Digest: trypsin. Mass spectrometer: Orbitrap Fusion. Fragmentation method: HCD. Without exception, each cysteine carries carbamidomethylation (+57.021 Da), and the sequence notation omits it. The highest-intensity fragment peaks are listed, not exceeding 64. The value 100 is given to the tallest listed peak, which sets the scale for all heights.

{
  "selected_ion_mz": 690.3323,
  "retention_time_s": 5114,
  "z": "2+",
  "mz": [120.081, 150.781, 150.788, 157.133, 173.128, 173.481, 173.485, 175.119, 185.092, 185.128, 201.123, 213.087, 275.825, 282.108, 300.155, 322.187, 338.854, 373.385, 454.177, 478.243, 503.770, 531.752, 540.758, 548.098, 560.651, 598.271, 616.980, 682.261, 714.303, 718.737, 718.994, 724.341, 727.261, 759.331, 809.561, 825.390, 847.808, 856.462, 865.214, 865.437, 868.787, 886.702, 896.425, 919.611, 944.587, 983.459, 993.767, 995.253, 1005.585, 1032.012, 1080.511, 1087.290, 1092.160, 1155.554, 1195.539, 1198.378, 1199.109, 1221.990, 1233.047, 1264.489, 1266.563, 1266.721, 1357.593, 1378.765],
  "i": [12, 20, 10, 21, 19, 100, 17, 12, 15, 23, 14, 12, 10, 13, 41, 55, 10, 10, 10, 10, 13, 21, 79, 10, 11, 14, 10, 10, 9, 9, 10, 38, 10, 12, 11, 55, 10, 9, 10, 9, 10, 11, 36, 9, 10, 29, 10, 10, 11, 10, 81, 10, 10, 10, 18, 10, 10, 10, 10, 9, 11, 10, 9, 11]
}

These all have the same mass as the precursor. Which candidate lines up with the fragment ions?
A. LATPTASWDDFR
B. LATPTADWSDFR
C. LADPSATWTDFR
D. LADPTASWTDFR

C
Matches among the b and y ions: 6 for A, 6 for B, 13 for C and 11 for D.

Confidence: 99%
Interpreted peaks: 120.081: F immonium | 157.133: a2 | 175.119: y1 | 185.092: internal PS | 185.128: b2 | 213.087: internal DP | 300.155: b3 | 322.187: y2 | 531.752: y9-H2O++ | 540.758: y9++ | 598.271: y10++ | 724.341: y5 | 825.390: y6 | 896.425: y7 | 983.459: y8 | 1080.511: y9 | 1195.539: y10 | 1266.563: y11